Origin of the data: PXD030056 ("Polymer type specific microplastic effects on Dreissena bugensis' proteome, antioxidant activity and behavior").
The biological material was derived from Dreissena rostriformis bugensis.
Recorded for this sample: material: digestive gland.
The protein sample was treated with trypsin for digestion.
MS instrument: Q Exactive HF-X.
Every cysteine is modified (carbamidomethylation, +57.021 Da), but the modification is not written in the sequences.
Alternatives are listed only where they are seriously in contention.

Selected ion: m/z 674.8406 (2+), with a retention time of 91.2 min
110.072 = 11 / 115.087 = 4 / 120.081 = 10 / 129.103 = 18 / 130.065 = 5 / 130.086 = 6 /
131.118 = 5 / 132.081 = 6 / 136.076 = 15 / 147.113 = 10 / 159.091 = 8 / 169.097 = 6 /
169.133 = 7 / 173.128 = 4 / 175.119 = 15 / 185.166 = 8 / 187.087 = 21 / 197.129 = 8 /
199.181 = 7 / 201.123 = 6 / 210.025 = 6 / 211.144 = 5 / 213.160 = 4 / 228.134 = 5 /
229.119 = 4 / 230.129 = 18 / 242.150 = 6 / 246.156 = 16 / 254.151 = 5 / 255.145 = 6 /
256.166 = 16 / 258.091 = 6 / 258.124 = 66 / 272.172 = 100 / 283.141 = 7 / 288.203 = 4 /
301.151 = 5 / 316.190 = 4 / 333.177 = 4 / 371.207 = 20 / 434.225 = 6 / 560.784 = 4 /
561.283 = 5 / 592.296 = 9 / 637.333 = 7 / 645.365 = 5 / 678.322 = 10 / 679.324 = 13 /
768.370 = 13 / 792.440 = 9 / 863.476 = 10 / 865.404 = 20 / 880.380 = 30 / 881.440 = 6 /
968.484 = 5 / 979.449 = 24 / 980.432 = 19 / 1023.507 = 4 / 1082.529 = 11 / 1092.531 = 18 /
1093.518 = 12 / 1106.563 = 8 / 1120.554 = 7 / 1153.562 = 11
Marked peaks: y1 = 147.113, y3 = 333.177, y4 = 434.225, y6 = 592.296, y7 = 679.324, y8 = 865.404, y9 = 980.432, y10 = 1093.518, b3 = 256.166, y1-H2O = 129.103, y1-NH3 = 130.086, a2 = 115.087, Imm-W = 159.091
Peptide matches:
1. AAILDWSGTTADK (confidence 99%)
Mods: none; Molecular formula: C59H93N15O21; Error: -0.3 ppm; Cleavages seen: 8 of 12; Order taken from the database: A1-I3, G8-T9, A11-D12